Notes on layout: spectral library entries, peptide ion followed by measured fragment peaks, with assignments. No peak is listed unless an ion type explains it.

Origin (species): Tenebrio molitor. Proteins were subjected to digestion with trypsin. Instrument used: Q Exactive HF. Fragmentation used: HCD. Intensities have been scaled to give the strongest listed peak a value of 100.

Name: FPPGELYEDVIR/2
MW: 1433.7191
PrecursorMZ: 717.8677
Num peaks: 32
120.081 26 immonium F
127.087 1 int(PG-CO)
136.076 2 immonium Y
155.081 5 int(PG)
158.092 1 y(1)-NH3
159.078 2 int(GE-CO)
175.119 8 y(1)
187.071 2 int(GE)
195.113 2 int(PP)
217.133 41 a(2)
245.077 2 int(ED)
245.128 15 b(2)
252.134 1 int(PPG)
284.124 7 int(PGE)
288.202 2 y(2)
381.176 3 int(PPGE)
387.271 13 y(3)
397.207 4 int(PGEL)
502.298 6 y(4)
586.802 2 y(10)-H2O++
595.806 17 y(10)++
613.335 1 y(5)-H2O
631.340 5 y(5)
644.333 59 y(11)++
689.313 1 int(PGELYE)
794.402 13 y(6)
907.489 12 y(7)
1036.535 4 y(8)
1093.553 14 y(9)
1172.586 2 y(10)-H2O
1173.577 2 y(10)-NH3
1190.606 100 y(10)
ID confidence: 0.99

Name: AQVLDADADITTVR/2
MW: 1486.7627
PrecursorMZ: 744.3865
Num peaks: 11
175.120 27 y(1)
183.076 22 b(2)-NH3
200.103 100 b(2)
299.171 34 b(3)
476.283 7 y(4)
589.369 20 y(5)
775.432 23 y(7)
890.456 19 y(8)
1076.522 52 y(10)
1189.606 40 y(11)
1288.675 24 y(12)
ID confidence: 0.99